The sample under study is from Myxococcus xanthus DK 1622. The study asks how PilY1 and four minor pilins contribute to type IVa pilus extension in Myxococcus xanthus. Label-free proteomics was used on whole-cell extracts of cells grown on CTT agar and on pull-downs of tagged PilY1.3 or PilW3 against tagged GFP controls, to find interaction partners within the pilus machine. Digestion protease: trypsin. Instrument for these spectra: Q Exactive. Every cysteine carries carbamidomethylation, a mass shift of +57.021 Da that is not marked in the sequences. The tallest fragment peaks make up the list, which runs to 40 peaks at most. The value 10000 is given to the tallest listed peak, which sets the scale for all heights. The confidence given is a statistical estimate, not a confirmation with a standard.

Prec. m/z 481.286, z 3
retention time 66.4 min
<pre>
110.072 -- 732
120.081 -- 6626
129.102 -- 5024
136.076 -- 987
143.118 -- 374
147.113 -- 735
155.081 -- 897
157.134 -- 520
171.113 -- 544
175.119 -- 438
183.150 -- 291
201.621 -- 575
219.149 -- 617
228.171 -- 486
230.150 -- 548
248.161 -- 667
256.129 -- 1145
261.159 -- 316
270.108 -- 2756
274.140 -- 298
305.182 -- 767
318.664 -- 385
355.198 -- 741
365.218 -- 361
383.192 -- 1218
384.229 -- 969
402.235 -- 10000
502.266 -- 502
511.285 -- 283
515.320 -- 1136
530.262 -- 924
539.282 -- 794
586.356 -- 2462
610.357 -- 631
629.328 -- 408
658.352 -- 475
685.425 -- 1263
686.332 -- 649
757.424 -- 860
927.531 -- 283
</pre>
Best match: VKPGDLFVAIPGTK, probability 99%
Modifications: none
Formula: C68H112N16O18
Monoisotopic mass: 1440.8341 Da
Backbone bonds with an ion: 9 of 13
Protein: UDP-N-acetylmuramoyl-L-alanyl-D-glutamate--2,6-diaminopimelate ligase (murE, Q1D0S5)
Taxon: Myxococcus xanthus
Observed mass: 1440.836 Da
Residues the ladder does not order: V1-K2, P3-L6
Ion assignments: 402.235 y4+ | 120.081 immonium F | 129.102 y1-H2O+ | 270.108 internal-PGD | 586.356 y6+ | 685.425 y7+ | 383.192 internal-PGDL | 256.129 internal-PGT | 515.320 y5+ | 384.229 y4-H2O+ | 530.262 internal-PGDLF | 155.081 internal-PG | 757.424 b7+ | 305.182 y3+ | 147.113 y1+ | 248.161 y2+ | 610.357 b6+ | 201.621 y4++ | 230.150 y2-H2O+ | 171.113 internal-VA | 228.171 b2+ | 629.328 internal-PGDLFV | 143.118 internal-VA-CO | 365.218 b4-NH3+ | 261.159 internal-LF | 927.531 b9+